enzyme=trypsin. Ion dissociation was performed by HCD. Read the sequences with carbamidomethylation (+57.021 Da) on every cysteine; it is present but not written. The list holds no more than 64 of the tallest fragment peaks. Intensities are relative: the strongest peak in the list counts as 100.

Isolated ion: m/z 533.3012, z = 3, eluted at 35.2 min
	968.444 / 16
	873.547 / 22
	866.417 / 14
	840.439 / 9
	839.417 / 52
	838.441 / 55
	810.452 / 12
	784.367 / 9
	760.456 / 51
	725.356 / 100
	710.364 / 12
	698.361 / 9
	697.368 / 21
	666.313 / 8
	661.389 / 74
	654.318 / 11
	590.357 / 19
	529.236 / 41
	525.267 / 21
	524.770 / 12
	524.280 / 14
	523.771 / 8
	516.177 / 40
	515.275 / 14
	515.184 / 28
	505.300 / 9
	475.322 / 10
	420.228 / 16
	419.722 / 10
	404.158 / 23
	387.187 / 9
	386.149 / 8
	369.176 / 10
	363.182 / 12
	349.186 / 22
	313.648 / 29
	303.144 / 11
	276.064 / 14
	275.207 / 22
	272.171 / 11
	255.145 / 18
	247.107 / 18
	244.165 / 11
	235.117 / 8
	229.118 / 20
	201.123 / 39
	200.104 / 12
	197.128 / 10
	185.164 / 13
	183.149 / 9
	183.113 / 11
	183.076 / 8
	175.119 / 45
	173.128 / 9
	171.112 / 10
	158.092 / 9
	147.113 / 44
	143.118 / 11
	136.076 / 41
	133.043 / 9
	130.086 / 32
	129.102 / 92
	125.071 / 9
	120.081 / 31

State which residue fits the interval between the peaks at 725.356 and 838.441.
Taking the difference yields 113.085, in agreement with leucine or isoleucine (L/I), residue mass 113.084.

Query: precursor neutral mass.
Applying (m/z − 1.00728) × 3 yields 1596.882 Da.

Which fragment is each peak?
147.113 y1 +K
275.207 y2 +K
475.322 y4 +TV
661.389 y6 +AD
760.456 y7 +V
873.547 y8 +L
529.236 b5
313.648 b6++ +P
725.356 b7 +V
363.182 b7++
838.441 b8 +L
419.722 b8++
129.102 y1-H2O
130.086 y1-NH3
387.187 internal VADT

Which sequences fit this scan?
GREEGPVLVADTVKK
Reliability: near certain, 99%

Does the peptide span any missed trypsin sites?
Missed sites: 2, after R2 and K14.

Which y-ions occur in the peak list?
y1, y2, y4, y6, y7 and y8.

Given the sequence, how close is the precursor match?
With a calculated m/z of 533.3018, the error comes to -1.1 ppm.

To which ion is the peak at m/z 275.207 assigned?
The ion at m/z 275.207 is y2, corresponding to the last 2 residues (KK), charge 1+.